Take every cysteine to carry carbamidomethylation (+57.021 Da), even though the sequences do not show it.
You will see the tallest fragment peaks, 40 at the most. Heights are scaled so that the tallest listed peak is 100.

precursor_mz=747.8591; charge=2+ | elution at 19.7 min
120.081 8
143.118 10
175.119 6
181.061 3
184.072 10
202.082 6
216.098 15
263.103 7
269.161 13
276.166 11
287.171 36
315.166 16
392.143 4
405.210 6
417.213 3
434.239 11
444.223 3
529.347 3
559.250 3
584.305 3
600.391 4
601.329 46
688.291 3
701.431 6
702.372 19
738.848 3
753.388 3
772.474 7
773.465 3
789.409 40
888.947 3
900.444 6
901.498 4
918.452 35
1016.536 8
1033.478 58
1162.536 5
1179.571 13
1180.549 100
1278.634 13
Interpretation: GSGIFDESTPVQ(deam)TR [very high, 99%]
Modifications: deamidation on Q12
Formula: C63H99N17O25
Explained intensity: 78%
Protein: Jupiter microtubule associated homolog 2 (JPT2, Q9H910)
Residues: 68-81
Measured neutral mass: 1493.704 Da
Order not fixed by the main ion series: G1-G3, P10-V11
Fragment annotation:
y10: 1180.549
y9: 1033.478
y5: 601.329
y7: 789.409
a4: 287.171
y8: 918.452
y6: 702.372
b4: 315.166
y2: 276.166
b3-H2O: 184.072
immonium F: 120.081
internal-FD: 263.103
b3: 202.082
y3: 405.210
y8-H2O: 900.444
y1: 175.119
y10-H2O: 1162.536
internal-FDE: 392.143
precursor-H2O++: 738.848
b7-H2O: 688.291
b6-H2O: 559.250
y5-NH3: 584.305
b5-H2O: 444.223

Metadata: organism=Homo sapiens. The sample was digested using trypsin. Fragmentation mode: HCD.